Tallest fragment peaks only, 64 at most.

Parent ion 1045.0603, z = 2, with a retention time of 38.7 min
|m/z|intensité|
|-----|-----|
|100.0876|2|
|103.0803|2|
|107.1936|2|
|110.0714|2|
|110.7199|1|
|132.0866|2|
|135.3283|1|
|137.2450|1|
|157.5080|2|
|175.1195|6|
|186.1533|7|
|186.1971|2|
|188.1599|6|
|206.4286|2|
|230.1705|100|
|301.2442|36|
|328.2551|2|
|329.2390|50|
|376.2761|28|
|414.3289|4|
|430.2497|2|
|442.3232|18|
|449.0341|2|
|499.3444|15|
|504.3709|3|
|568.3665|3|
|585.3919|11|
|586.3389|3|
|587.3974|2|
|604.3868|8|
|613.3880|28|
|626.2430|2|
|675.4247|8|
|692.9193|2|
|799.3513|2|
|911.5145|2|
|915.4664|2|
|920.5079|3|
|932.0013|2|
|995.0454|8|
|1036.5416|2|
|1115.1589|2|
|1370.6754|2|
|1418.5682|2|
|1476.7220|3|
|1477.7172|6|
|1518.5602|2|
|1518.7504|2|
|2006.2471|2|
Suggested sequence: [+229.1629]-VLGNPSNEEMNAK[+100.0160]K[+229.1629] (probable, 90%)
Modifications: a TMT 6/10/11-plex tag on the N-terminus, succinylation on K13 and a TMT 6/10/11-plex tag on K14
Error: +6.4 ppm
Share of listed intensity explained: 78%
Backbone bonds with an ion: 9 of 13
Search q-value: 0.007
Observed mass: 2088.106 Da
Order not shown by the fragments: P5-N7, M10-N11
Interpreted peaks:
mz,ion
376.2761,y(1) +K[+229.1629]
604.3868,y(2) +K[+100.0160]
675.4247,y(3) +A
920.5079,y(5) +MN
1476.7220,y(10)
329.2390,b(1) +[+229.1629]-V
442.3232,b(2) +L
499.3444,b(3) +G
613.3880,b(4) +N
911.5145,b(7) +PSN
301.2442,a(1)
414.3289,a(2)
585.3919,a(4)
1036.5416,prec-NH3^2
230.1705,tag ion

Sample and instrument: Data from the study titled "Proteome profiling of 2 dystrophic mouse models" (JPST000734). The sample material stems from Mus musculus. Conditions of this sample: strain: C57BL/6 background; material: tibialis anterior muscle; health: mixed: healthy and Duchenne muscular dystrophy models; time: 80 weeks of age; multiplexed genotypes: wild type, mdx, mdx52 (3 mice each); fraction: IEF fraction 39. For digestion, trypsin was used. The measurements used Q Exactive as the mass spectrometer and HCD for fragmentation.